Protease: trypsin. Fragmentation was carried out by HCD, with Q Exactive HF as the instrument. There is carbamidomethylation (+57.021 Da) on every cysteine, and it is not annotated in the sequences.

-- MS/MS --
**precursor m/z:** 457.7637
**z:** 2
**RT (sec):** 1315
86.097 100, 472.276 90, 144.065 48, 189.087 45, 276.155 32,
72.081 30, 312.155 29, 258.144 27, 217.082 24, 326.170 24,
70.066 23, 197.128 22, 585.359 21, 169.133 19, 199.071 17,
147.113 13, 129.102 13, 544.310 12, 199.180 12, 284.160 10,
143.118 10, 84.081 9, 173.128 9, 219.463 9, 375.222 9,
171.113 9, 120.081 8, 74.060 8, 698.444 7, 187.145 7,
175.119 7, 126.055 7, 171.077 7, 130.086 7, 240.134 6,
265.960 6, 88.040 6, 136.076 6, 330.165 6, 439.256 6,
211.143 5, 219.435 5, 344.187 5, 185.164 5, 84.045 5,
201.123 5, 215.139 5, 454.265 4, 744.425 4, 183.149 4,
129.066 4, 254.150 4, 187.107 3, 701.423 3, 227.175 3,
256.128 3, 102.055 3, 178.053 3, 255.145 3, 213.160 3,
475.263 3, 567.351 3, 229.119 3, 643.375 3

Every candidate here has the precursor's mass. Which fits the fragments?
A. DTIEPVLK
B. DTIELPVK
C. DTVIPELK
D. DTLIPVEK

Pick D, DTLIPVEK. b and y ion matches: 5 for A, 5 for B, 3 for C and 8 for D.

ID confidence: 99%
Labelled peaks: [(147.113, "y1+ +K"), (276.155, "y2+ +E"), (375.222, "y3+ +V"), (472.276, "y4+ +P"), (585.359, "y5+ +I"), (698.444, "y6+ +L"), (217.082, "b2+ +DT"), (330.165, "b3+ +L"), (129.102, "y1-H2O+"), (130.086, "y1-NH3+"), (258.144, "y2-H2O+"), (454.265, "y4-H2O+"), (567.351, "y5-H2O+"), (199.071, "b2-H2O+"), (312.155, "b3-H2O+"), (88.040, "a1+"), (189.087, "a2+"), (169.133, "int PV-CO"), (183.149, "int IP-CO"), (187.145, "int TL-CO"), (197.128, "int PV"), (199.180, "int LI-CO"), (201.123, "int VE-CO"), (211.143, "int IP"), (215.139, "int TL"), (227.175, "int LI"), (229.119, "int VE"), (326.170, "int PVE"), (439.256, "int IPVE"), (70.066, "immonium P"), (72.081, "immonium V"), (74.060, "immonium T"), (84.045, "immonium E-H2O"), (84.081, "immonium K-NH3"), (86.097, "immonium L/I"), (102.055, "immonium E")]